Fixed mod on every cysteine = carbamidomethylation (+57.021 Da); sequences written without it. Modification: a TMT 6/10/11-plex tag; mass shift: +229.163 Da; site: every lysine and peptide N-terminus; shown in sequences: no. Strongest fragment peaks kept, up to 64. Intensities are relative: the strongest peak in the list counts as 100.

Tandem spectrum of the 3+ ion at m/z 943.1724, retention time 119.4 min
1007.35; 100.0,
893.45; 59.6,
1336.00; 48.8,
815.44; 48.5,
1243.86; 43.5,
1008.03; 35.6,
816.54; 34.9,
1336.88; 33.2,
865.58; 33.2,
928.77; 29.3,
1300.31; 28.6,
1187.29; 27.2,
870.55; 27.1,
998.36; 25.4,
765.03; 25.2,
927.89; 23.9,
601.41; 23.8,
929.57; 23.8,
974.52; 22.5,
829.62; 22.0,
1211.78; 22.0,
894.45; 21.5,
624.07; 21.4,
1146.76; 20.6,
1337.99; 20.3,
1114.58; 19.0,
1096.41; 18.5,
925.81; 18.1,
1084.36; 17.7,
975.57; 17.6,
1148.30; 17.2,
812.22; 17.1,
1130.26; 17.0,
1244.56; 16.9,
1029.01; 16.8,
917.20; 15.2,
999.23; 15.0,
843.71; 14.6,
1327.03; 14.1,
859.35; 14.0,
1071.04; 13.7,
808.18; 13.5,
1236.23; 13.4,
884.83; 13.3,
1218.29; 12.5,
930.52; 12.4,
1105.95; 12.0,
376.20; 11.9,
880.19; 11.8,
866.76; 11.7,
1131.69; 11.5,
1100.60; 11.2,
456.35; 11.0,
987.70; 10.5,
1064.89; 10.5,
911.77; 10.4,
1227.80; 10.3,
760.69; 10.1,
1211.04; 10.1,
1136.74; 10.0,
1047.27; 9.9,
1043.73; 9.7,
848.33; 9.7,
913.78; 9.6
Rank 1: LIIMDNLGPEQERDTGQSPQK
Est. probability: 99%
Calculated monoisotopic mass: 2826.4951 Da
Error: +0.1 ppm
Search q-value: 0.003
Source protein: Signal-induced proliferation-associated 1-like protein 3 (SIPA1L3, O60292)
Position in protein: 1517-1537
Species: Homo sapiens
Neutral mass: 2826.495 Da
Explained peaks: {"y16(2+)": 1007.35, "y14(2+)": 893.45, "b5": 815.44, "y3": 601.41, "y7": 974.52, "y7 M+1": 975.57, "y18(2+)": 1130.26, "b17(2+)": 1071.04, "y1": 376.20, "b2": 456.35, "y17(2+)": 1064.89}

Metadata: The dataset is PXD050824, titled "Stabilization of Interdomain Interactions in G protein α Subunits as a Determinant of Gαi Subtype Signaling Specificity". Species of origin: Homo sapiens. Proximity-labeling proteomics compared the interaction partners of the closely related G protein subunits Gαi1 and Gαi2 to explain why Gαi1 engages targets such as PDZ-RhoGEF more strongly. Labeled proteins were digested on bead, multiplexed with TMT 11-plex and fractionated, so each run mixes all conditions. The enzyme used for digestion was trypsin. Instrument used: Orbitrap Fusion. Fragmentation used: CID. The fragment scans are low resolution (about ±0.5 m/z).